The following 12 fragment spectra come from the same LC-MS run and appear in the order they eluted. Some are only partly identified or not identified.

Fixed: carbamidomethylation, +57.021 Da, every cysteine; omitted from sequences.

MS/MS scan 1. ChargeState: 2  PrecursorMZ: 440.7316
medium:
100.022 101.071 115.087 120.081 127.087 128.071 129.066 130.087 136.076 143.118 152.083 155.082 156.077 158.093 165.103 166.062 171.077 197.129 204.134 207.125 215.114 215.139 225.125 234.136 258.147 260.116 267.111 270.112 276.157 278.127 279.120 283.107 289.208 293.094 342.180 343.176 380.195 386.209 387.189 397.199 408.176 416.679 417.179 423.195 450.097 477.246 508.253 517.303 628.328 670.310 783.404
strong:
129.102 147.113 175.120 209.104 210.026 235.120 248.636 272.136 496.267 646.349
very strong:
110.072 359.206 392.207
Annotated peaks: y1 +K = 147.113 | y2 +E = 276.157 | y4 +IQ = 517.303 | y5 +E = 646.349 | y6 +H = 783.404 | y6 2+ = 392.207 | b2 +PH = 235.120 | b4 +EI = 477.246 | y1-H2O = 129.102 | y1-NH3 = 130.087 | y2-H2O = 258.147 | y3-H2O = 386.209 | y3-NH3 = 387.189 | y5-H2O = 628.328 | a2 = 207.125 | int HEI = 380.195 | int HEIQ = 508.253 | immonium Q = 101.071 | immonium H = 110.072
Proposed peptide: PHEIQEK, probability 0.99
Monoisotopic mass: 879.4450 Da
Protein match: ADP-ribosylation factor 6 (ARF6, P62330)
Residues: 132-138
Order taken from the database: none

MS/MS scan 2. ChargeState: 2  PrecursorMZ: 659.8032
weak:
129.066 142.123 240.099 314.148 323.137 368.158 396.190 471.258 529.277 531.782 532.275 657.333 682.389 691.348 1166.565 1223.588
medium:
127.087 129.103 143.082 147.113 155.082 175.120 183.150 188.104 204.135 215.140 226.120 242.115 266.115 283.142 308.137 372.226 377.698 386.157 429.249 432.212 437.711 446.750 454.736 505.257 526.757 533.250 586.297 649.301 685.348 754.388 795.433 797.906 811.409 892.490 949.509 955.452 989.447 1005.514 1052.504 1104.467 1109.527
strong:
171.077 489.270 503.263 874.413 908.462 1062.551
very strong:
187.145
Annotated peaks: y1 +K = 147.113 | y5 = 489.270 | y6 +C = 649.301 | y8 +PQ = 874.413 | y8 2+ = 437.711 | y9 +D = 989.447 | y10 +D = 1104.467 | b2 +TI = 215.140 | y1-H2O = 129.103 | y5-H2O = 471.258 | a2 = 187.145 | int PSG = 242.115
Proposed peptide: TIDDPQCPSGTK, probability 0.99
Monoisotopic mass: 1317.5871 Da
Protein match: Collagen alpha-1(IV) chain (COL4A1, P02462)
Residues: 1454-1465
Order taken from the database: T1-I2, P5-Q6, P8-T11

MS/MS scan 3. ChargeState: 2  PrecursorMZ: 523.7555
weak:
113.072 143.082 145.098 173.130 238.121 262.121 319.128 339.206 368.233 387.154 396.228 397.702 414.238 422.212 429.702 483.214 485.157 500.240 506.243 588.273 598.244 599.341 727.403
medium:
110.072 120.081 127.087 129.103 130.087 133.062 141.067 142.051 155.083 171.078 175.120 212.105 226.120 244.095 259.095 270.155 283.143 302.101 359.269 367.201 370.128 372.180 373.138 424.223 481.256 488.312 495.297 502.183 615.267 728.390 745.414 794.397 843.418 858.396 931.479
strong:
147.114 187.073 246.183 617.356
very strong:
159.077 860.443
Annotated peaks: y1 +K = 147.114 | y2 +V = 246.183 | y3 +L = 359.269 | y4 +E = 488.312 | y5 +E = 617.356 | y6 +Q = 745.414 | y7 +D = 860.443 | y8 +A = 931.479 | b2 +N(+0.98)A = 187.073 | b3 +D = 302.101 | y1-H2O = 129.103 | y1-NH3 = 130.087 | y5-H2O = 599.341 | y6-H2O = 727.403 | y6-NH3 = 728.390 | y7-NH3 = 843.418 | y7-NH3 2+ = 422.212 | a2 = 159.077 | int DQ = 244.095 | int EE = 259.095 | int EEL = 372.180 | int DQE = 373.138 | int QEE = 387.154 | int QEEL = 500.240 | int DQEE = 502.183
Proposed peptide: N(+0.98)ADQEELVK, probability 0.98
Monoisotopic mass: 1045.4928 Da
Protein match: Collagen alpha-3(VI) chain (COL6A3, P12111)
Residues: 1372-1380
Order taken from the database: none

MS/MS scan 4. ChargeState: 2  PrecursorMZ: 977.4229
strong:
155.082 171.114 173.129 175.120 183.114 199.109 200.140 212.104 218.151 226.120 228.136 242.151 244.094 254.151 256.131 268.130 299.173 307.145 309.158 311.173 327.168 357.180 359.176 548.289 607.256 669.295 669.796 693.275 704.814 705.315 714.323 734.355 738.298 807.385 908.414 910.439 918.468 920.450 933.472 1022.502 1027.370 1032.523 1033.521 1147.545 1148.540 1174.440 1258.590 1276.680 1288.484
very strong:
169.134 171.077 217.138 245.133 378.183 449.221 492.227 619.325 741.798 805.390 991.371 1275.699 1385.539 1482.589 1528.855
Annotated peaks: y2 +CK = 307.145 | y4 +GQ = 492.227 | y5 +D = 607.256 | y6 +M = 738.298 | y8 +CE = 1027.370 | y9 +F = 1174.440 | y10 +N = 1288.484 | y11 +P = 1385.539 | y11 2+ = 693.275 | y12 +P = 1482.589 | y12 2+ = 741.798 | b2 +LM = 245.133 | a2 = 217.138 | int NPP = 309.158 | int MLN = 359.176
Proposed peptide: LMLNPPNFCEMDGQCK, probability 0.99
Monoisotopic mass: 1952.8253 Da
Protein match: Antileukoproteinase (SLPI, P03973)
Residues: 97-112
Order taken from the database: L1-M2, L3-N4, C9-E10, G13-Q14, C15-K16

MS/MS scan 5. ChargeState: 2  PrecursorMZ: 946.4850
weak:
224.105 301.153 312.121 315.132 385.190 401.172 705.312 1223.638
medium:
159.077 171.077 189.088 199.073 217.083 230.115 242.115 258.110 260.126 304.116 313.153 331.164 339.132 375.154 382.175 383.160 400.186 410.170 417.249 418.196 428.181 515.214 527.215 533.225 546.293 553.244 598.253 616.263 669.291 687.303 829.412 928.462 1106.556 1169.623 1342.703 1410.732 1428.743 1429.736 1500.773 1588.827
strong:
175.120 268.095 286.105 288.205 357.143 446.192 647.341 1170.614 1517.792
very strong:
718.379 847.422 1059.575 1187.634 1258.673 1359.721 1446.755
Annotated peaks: y1 +R = 175.120 | y2 +L = 288.205 | y3 +E = 417.249 | y4 +E = 546.293 | y5 +T = 647.341 | y6 +A = 718.379 | y7 +E = 847.422 | y9 +LV = 1059.575 | y10 +Q = 1187.634 | y11 +A = 1258.673 | y12 +T = 1359.721 | y13 +S = 1446.755 | y14 +A = 1517.792 | y15 +A = 1588.827 | b2 +N(+0.98)T = 217.083 | b3 +S = 304.116 | b4 +A = 375.154 | b5 +A = 446.192 | b6 +S = 533.225 | b8 +TA = 705.312 | y7-H2O = 829.412 | y10-H2O = 1169.623 | y10-NH3 = 1170.614 | y12-NH3 = 1342.703 | y13-H2O = 1428.743 | y13-NH3 = 1429.736 | y14-NH3 = 1500.773 | b2-H2O = 199.073 | b3-H2O = 286.105 | b4-H2O = 357.143 | b5-H2O = 428.181 | b6-H2O = 515.214 | b7-H2O = 616.263 | b8-H2O = 687.303 | a2 = 189.088 | a5 = 418.196 | int SA = 159.077 | int SAA = 230.115 | int TSA-H2O = 242.115 | int TSA = 260.126 | int TAQ = 301.153 | int TSAA = 331.164
Proposed peptide: N(+0.98)TSAASTAQLVEATEELR, probability 0.90
Monoisotopic mass: 1890.9171 Da
Protein match: Laminin subunit beta-2 (LAMB2, P55268)
Residues: 1249-1266
Order taken from the database: N1-T2, L10-V11

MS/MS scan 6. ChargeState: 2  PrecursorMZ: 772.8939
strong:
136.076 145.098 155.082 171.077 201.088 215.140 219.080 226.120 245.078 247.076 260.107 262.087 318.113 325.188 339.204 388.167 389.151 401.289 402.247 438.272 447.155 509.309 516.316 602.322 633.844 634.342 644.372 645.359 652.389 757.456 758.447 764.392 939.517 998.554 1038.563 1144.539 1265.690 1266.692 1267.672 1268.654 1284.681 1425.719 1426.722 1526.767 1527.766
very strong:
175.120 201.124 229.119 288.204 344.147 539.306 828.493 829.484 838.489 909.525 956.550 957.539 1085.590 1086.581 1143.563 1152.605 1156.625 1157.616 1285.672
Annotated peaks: y1 +R = 175.120 | y2 +L = 288.204 | y3 +I = 401.289 | y4 +D = 516.316 | y5 +Q = 644.372 | y6 +L = 757.456 | y7 +A = 828.493 | y8 +Q(+0.98) = 957.539 | y9 +E = 1086.581 | y10 +A = 1157.616 | y11 +Q = 1285.672 | b2 +MQ = 260.107 | b3 +Q = 388.167 | y11-H2O = 1267.672 | y11-NH3 = 1268.654 | y11-H2O 2+ = 634.342
Proposed peptide: MQQAEQ(+0.98)ALQDILR, probability 0.55; MQQAEQALQ(+0.98)DILR, probability 0.40
Protein match: Laminin subunit gamma-2 (LAMC2, Q13753)
Residues: 653-665

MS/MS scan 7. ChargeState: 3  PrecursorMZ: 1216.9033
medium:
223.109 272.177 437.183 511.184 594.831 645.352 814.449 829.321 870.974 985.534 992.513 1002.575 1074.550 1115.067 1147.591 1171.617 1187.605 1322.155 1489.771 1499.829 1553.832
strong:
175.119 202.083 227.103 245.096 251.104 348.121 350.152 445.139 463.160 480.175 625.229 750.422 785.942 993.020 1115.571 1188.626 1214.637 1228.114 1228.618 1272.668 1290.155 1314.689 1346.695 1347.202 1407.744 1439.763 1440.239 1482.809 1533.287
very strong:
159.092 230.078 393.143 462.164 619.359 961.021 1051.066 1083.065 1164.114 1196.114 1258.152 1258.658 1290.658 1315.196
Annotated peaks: no ion series assigned
Proposed peptide: unassigned

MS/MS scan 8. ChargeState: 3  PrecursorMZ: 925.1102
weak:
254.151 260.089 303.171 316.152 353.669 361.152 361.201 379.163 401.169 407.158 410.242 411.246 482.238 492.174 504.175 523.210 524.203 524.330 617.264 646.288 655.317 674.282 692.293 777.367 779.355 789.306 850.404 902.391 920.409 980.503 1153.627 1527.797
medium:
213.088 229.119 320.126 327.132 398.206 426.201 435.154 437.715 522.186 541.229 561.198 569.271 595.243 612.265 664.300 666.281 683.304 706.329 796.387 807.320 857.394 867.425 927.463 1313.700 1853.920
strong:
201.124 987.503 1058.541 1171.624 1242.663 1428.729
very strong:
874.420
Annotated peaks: y4 = 482.238 | y5 +S = 569.271 | y6 +H = 706.329 | y6 2+ = 353.669 | y7 +A = 777.367 | y8 +P = 874.420 | y8 2+ = 437.715 | y9 +L = 987.503 | y10 +A = 1058.541 | y11 +L = 1171.624 | y12 +A = 1242.663 | y13 +A = 1313.700 | y14 +D = 1428.729 | y15 +V = 1527.797 | y18 +PDN = 1853.920 | y18 2+ = 927.463 | b2 +N(+0.98)I = 229.119 | b3 +S = 316.152 | b8 = 807.320 | b9 +I = 920.409 | y8-NH3 = 857.394 | b6-H2O = 617.264 | b8-H2O = 789.306 | b9-H2O = 902.391 | a2 = 201.124 | int PD = 213.088 | int SDG = 260.089 | int DGF = 320.126 | int PDN = 327.132 | int SDGF = 407.158 | int PDNV = 426.201 | int DGFD = 435.154 | int PDNVD = 541.229 | int PDNVDA = 612.265
Proposed peptide: N(+0.98)ISDGFDGIPDNVDAALALPAHSYSGR, probability 0.95
Monoisotopic mass: 2772.2991 Da
Protein match: Vitronectin (VTN, P04004)
Residues: 242-268
Order taken from the database: N1-I2, D4-G8, P10-N12, Y24-R27

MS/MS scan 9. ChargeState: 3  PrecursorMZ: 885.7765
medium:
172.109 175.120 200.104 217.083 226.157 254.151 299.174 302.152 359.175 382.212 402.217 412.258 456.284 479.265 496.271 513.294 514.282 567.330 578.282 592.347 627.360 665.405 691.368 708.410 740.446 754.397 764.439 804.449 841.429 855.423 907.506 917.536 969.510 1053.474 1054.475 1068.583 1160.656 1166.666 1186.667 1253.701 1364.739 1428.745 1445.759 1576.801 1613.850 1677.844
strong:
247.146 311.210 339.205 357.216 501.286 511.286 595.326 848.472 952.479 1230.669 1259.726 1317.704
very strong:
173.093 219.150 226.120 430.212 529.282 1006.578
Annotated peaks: y4 = 578.282 | y5 +L = 691.368 | y6 +L = 804.449 | y7 +I = 917.536 | y10 +PTD = 1230.669 | y11 +S = 1317.704 | y12 +Q = 1445.759 | y13 +M = 1576.801 | y14 +T = 1677.844 | b2 +FV = 247.146 | y4-CH4SO = 514.282 | y10-CH4SO = 1166.666 | y11-CH4SO = 1253.701 | y12-NH3 = 1428.745 | y14-CH4SO = 1613.850 | a2 = 219.150
Proposed peptide: FVLDTSESVTMQSPTDILLFHM(+15.99)K, probability 0.90
Monoisotopic mass: 2654.2972 Da
Protein match: Collagen alpha-2(VI) chain (COL6A2, P12110)
Residues: 49-71
Order taken from the database: F1-V2, L3-V9, P14-D16, F20-K23

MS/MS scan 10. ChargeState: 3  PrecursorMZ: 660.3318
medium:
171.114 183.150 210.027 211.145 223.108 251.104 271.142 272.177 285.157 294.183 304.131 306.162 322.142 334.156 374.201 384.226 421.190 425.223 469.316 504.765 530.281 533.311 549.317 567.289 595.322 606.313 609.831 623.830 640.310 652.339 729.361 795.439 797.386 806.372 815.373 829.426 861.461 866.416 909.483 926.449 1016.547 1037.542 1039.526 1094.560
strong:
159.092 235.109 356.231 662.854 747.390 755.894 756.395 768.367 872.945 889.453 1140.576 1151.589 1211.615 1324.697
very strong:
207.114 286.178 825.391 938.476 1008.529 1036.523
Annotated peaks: y2 +FK = 294.183 | y3 +M = 425.223 | y7 = 926.449 | y8 +I = 1039.526 | y9 +T = 1140.576 | y10 +A = 1211.615 | y10 2+ = 606.313 | y11 +L = 1324.697 | y11 2+ = 662.854 | y12 2+ +W = 755.894 | y13 2+ +F = 829.426 | y14 2+ +S = 872.945 | b2 +AY = 235.109 | b3 +S = 322.142 | b6 +FWL = 768.367 | y12-NH3 2+ = 747.390 | b3-H2O = 304.131 | a2 = 207.114 | int LAT = 286.178 | int SFW = 421.190 | immonium W = 159.092 | y12 2+ isotope = 756.395
Proposed peptide: AYSFWLATIERSEMFK, probability 0.99
Monoisotopic mass: 1977.9659 Da
Protein match: Collagen alpha-1(IV) chain (COL4A1, P02462)
Residues: 1628-1643
Order taken from the database: A1-Y2, E10-E13, F15-K16

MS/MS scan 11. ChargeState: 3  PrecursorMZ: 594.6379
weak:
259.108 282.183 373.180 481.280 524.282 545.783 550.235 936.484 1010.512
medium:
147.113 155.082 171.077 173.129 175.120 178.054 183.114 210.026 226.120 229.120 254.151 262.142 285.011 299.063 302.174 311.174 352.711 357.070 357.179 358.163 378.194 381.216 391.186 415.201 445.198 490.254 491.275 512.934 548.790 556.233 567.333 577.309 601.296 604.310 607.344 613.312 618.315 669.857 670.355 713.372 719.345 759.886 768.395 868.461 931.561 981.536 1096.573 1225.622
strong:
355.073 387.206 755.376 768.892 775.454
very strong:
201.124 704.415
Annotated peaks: y1 +K = 147.113 | y2 +N(+0.98) = 262.142 | y3 +E = 391.186 | y4 +V = 490.254 | y5 +Q = 618.315 | y6 +H = 755.376 | y6 2+ = 378.194 | y7 +L = 868.461 | y8 +I = 981.536 | y8 2+ = 491.275 | y9 +D = 1096.573 | y9 2+ = 548.790 | y10 +E = 1225.622 | y10 2+ = 613.312 | y11 2+ +L = 669.857 | y12 2+ +S = 713.372 | b2 +DL = 229.120 | b3 +Q = 357.179 | y3-H2O = 373.180 | y5-NH3 = 601.296 | y10-H2O 2+ = 604.310 | y13-H2O 2+ = 768.395 | y13-NH3 2+ = 768.892 | b9-NH3 = 1010.512 | a2 = 201.124 | int LED = 358.163 | int SLED = 445.198 | y11 2+ isotope = 670.355
Proposed peptide: DLQSLEDILHQVEN(+0.98)K, probability 0.99
Monoisotopic mass: 1780.8843 Da
Protein match: Fibrinogen gamma chain (FGG, P02679)
Residues: 65-79
Order taken from the database: D1-L2

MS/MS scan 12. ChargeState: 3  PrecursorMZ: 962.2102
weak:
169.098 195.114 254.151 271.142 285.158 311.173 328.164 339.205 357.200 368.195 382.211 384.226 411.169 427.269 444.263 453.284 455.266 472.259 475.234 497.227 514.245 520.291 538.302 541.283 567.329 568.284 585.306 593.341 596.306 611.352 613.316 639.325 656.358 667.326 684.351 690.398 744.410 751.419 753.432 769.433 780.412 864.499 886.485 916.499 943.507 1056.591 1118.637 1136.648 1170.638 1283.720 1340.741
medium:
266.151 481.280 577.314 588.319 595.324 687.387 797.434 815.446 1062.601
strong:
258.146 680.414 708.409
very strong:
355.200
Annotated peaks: y3 +PAA = 258.146 | y4 +P = 355.200 | y13 = 1062.601 | b3 +AAQ = 271.142 | b5 +FG = 475.234 | b6 +L = 588.319 | b7 +V = 687.387 | b8 +G = 744.410 | b9 +A = 815.446 | b10 +A = 886.485 | b11 +G = 943.507 | b12 +L = 1056.591 | b14 +GG = 1170.638 | b15 +L = 1283.720 | b16 +G = 1340.741 | b9-H2O = 797.434 | int PA = 169.098 | int PP = 195.114 | int GVP = 254.151 | int PPA = 266.151 | int GLGG = 285.158 | int GVPG = 311.173 | int PGVGG = 368.195 | int PGVGGL = 481.280
Proposed peptide: AAQFGLVGAAGLGGLGVGGLGVPGVGGLGGIPPAA, probability 0.90
Monoisotopic mass: 2883.5971 Da
Protein match: Elastin (ELN, P15502)
Residues: 698-732
Order taken from the database: A1-Q3, F4-G5, V17-V22, P23-I31, P33-A35

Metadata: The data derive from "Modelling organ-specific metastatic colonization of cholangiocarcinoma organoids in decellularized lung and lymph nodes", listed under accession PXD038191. The sample material stems from Homo sapiens. Decellularized human lung and lymph node extracellular matrix scaffolds were profiled by proteomics to define tissue-specific ECM composition. The scaffolds serve as a model of metastatic colonization by cholangiocarcinoma organoids. This deposit covers the decellularized tissue samples, label-free. Decellularized scaffolds homogenized, reduced, alkylated, PNGase F and trypsin digested, C18 stage-tip desalted; nanoLC 90 min gradient, Orbitrap Fusion Lumos, HCD data-dependent acquisition, label-free. Enzyme: trypsin. The instrument was Orbitrap Fusion Lumos, and the fragmentation method was HCD.